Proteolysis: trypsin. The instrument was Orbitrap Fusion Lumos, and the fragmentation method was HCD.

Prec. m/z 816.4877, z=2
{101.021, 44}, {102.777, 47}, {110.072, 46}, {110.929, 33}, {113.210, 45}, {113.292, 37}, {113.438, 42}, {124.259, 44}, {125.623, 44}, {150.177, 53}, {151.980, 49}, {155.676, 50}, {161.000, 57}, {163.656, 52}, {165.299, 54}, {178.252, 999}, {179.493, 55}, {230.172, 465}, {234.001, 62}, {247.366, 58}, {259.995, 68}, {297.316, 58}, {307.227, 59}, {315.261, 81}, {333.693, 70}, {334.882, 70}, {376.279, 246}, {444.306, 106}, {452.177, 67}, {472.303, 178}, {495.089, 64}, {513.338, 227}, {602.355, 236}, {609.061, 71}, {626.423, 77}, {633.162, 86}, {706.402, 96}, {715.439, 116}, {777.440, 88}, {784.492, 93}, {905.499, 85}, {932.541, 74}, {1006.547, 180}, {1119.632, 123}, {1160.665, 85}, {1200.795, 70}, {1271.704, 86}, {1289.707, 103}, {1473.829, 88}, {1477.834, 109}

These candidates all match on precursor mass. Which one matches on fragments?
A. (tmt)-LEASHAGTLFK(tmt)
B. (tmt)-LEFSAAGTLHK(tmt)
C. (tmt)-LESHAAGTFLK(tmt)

(B)

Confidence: firm
Labelled peaks: intact tag 230.172 | y1+ 376.279 | y2+ 513.338 | b8+ 1006.547 | b2+ 472.303 | b9+ 1119.632 | a2+ 444.306 | y10+ 1289.707 | b4+ 706.402 | y5+ 784.492 | b5+ 777.440 | y10-H2O+ 1271.704 | b7+ 905.499 | y9+ 1160.665 | a1+ 315.261 | y3+ 626.423 | Imm-H 110.072